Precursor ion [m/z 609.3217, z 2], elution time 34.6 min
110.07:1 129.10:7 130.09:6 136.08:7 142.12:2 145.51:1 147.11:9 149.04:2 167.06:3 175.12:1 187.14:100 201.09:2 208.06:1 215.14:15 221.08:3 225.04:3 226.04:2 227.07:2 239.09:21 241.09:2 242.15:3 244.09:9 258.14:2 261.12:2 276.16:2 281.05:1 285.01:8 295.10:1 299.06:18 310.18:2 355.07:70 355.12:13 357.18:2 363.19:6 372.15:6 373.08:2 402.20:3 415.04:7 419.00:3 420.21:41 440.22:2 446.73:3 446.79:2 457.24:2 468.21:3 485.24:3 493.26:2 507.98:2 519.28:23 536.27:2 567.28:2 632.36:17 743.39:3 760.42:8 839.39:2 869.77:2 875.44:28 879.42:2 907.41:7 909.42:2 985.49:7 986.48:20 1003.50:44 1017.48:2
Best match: TIQDQLVGSEK 99%
Calculated mass: 1216.6299 Da | Share of listed intensity explained: 63% | Source protein: Tumor necrosis factor receptor superfamily member 10D (TNFRSF10D, Q9UBN6) | Position in protein: 361-371 | Protein's organism: Homo sapiens | Observed mass: 1216.629 Da | Residues whose order the peaks leave open: T1-I2
Marked peaks:
110.07 1 ?
129.10 7 y1-18
130.09 6 y1-17
136.08 7 ?
142.12 2 ?
145.51 1 ?
147.11 9 y1
149.04 2 ?
167.06 3 ?
175.12 1 ?
187.14 100 a2
201.09 2 ?
208.06 1 ?
215.14 15 b2
221.08 3 ?
225.04 3 ?
226.04 2 ?
227.07 2 ?
239.09 21 ?
241.09 2 ?
242.15 3 internal-IQ
244.09 9 internal-QD
258.14 2 y2-18
261.12 2 ?
276.16 2 y2
281.05 1 ?
285.01 8 ?
295.10 1 ?
299.06 18 ?
310.18 2 ?
355.07 70 ?
355.12 13 ?
357.18 2 internal-IQD
363.19 6 y3
372.15 6 internal-QDQ
373.08 2 ?
402.20 3 y4-18
415.04 7 ?
419.00 3 ?
420.21 41 y4
440.22 2 b4-18
446.73 3 ?
446.79 2 ?
457.24 2 ?
468.21 3 ?
485.24 3 internal-IQDQ
493.26 2 y9-18(2+)
507.98 2 ?
519.28 23 y5
536.27 2 ?
567.28 2 ?
632.36 17 y6
743.39 3 y7-17
760.42 8 y7
839.39 2 ?
869.77 2 ?
875.44 28 y8
879.42 2 ?
907.41 7 ?
909.42 2 ?
985.49 7 y9-18
986.48 20 y9-17
1003.50 44 y9
1017.48 2 ?

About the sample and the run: The sample derives from Homo sapiens. Fragmentation by HCD.